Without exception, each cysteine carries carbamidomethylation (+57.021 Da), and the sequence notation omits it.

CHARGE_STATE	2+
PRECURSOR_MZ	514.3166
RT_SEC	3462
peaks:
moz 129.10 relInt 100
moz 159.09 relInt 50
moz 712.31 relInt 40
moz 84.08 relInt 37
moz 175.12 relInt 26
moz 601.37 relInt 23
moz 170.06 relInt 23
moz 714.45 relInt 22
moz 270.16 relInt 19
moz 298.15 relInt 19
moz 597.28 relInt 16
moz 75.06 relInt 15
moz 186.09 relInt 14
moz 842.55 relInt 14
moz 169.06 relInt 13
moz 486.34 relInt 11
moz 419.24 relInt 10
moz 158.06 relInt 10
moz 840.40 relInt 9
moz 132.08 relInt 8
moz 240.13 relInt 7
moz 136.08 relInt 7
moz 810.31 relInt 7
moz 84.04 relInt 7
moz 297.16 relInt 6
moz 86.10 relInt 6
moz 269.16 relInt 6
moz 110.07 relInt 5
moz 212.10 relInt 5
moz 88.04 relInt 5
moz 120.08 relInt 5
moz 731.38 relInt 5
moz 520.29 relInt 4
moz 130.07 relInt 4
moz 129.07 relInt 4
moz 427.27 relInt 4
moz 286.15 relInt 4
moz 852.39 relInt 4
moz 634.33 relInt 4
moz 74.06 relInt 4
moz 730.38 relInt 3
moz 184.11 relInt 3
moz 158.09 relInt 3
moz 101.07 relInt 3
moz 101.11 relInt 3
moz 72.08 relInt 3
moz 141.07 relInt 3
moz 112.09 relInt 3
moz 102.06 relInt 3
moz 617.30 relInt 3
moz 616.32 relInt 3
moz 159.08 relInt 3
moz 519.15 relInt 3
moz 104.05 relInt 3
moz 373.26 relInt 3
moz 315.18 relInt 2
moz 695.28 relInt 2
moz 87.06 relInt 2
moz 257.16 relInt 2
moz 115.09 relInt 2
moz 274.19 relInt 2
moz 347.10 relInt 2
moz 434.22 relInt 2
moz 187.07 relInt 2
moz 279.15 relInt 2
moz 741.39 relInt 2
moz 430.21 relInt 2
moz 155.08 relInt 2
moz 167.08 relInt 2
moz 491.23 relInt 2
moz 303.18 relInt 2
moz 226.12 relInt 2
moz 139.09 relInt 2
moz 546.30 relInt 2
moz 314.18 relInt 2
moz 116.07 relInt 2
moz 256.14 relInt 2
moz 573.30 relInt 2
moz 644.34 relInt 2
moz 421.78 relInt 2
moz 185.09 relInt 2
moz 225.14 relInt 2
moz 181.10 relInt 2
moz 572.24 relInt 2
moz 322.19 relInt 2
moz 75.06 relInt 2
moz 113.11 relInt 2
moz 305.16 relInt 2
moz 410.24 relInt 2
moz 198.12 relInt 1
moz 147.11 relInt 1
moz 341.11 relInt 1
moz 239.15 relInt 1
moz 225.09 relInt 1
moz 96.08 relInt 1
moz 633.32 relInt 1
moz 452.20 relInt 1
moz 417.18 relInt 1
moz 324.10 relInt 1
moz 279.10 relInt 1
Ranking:
  GQKIDLVVR | high
PTMs: none; Molecular formula: C45H82N14O13; Cleavages seen: 7 of 8; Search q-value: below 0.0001; Observed mass: 1026.619 Da; Order not fixed by the main ion series: G1-Q2
Identified fragments:
175.12	y1
274.19	y2
373.26	y3
486.34	y4
601.37	y5
714.45	y6
842.55	y7
421.78	y7^2
186.09	b2
314.18	b3
427.27	b4
257.16	y2-NH3
169.06	b2-NH3
297.16	b3-NH3
410.24	b4-NH3
158.09	a2
72.08	V immonium
84.04	Q-NH3 immonium
84.08	K-NH3 immonium
86.10	L/I immonium
88.04	D immonium
101.07	Q immonium
101.11	K immonium
112.09	R-NH3 immonium
Probably co-isolated: WKDYMQR/2 at m/z 513.74, with y2 303.18, b2 315.18, b3 430.21, y3 434.22, y4 597.28, y5 712.31, y6 840.40

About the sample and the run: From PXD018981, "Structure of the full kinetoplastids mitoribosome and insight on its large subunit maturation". Species in the dataset: Leishmania tarentolae and Trypanosoma cruzi cruzi. The protein sample was treated with trypsin for digestion. Acquisition was done on Q Exactive.